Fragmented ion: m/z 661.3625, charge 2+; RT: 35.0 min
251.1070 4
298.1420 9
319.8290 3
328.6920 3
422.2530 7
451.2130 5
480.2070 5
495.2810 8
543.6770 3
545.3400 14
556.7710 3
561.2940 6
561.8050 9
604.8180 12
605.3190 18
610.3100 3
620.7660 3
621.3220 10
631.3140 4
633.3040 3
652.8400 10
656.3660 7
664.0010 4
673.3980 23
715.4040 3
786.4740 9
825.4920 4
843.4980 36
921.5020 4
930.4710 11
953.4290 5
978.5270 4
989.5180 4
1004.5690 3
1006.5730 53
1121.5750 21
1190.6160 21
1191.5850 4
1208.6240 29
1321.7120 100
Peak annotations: {"y4": 545.3400, "y5 +Q": 673.3980, "y6 +L": 786.4740, "y7 +G": 843.4980, "y7++": 422.2530, "y8 +Y": 1006.5730, "y9 +D": 1121.5750, "y9++": 561.2940, "y10 +S": 1208.6240, "y10++": 604.8180, "y5-NH3": 656.3660, "y5-NH3++": 328.6920, "y7-H2O": 825.4920, "y8-NH3++": 495.2810, "y10-H2O": 1190.6160, "y10-NH3": 1191.5850, "b3-H2O": 298.1420, "b6-H2O": 631.3140, "parent-NH3++": 652.8400, "parent": 1321.7120}
Rank 1: LSDYGLQLREK
Confidence: 99%
Mods: none; Elemental formula: C58H96N16O19; Calculated monoisotopic mass: 1320.7038 Da; Mass error: +5.1 ppm; Matched intensity: 78%; Cleavages seen: 7 of 10; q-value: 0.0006; Observed mass: 1320.710 Da; Order taken from the database: L8-K11

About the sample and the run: The protein sample was treated with trypsin for digestion. Instrument used: timsTOF Pro.